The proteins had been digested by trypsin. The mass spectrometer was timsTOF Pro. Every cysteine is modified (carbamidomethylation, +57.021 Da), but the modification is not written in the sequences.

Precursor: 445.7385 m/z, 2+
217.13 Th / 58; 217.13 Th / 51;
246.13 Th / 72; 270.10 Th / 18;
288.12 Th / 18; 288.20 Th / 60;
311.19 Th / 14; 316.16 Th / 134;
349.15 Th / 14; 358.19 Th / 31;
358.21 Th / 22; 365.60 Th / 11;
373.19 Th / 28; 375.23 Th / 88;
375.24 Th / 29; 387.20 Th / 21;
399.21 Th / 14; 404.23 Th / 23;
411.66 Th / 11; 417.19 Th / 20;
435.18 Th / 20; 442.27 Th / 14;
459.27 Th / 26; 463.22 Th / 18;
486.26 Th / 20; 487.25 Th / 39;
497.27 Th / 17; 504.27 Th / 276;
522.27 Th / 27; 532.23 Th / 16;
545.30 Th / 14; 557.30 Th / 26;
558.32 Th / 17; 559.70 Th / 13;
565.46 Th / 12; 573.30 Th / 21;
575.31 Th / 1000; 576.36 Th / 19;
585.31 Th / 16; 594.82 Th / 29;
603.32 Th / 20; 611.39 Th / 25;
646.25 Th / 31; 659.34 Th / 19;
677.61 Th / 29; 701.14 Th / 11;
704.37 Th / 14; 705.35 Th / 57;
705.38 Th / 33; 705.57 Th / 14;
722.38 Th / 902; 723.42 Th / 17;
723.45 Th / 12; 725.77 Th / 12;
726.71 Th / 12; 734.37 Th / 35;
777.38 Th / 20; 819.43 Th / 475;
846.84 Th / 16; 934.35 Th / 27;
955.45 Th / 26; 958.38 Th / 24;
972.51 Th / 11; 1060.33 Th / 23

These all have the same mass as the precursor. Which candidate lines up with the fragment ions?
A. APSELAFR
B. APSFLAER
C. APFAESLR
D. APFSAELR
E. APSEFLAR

Choose C, APFAESLR. How many b and y ions match? 2 for A, 2 for B, 8 for C, 5 for D and 3 for E.

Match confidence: very high
Peak identities:
| m/z | ion |
|---|---|
| 288.20 | y2 |
| 316.16 | b3 |
| 358.21 | y3-17 |
| 375.23 | y3 |
| 387.20 | b4 |
| 435.18 | int(FAES) |
| 486.26 | y4-18 |
| 487.25 | y4-17 |
| 504.27 | y4 |
| 557.30 | y5-18 |
| 575.31 | y5 |
| 704.37 | y6-18 |
| 705.35 | y6-17 |
| 722.38 | y6 |
| 819.43 | y7 |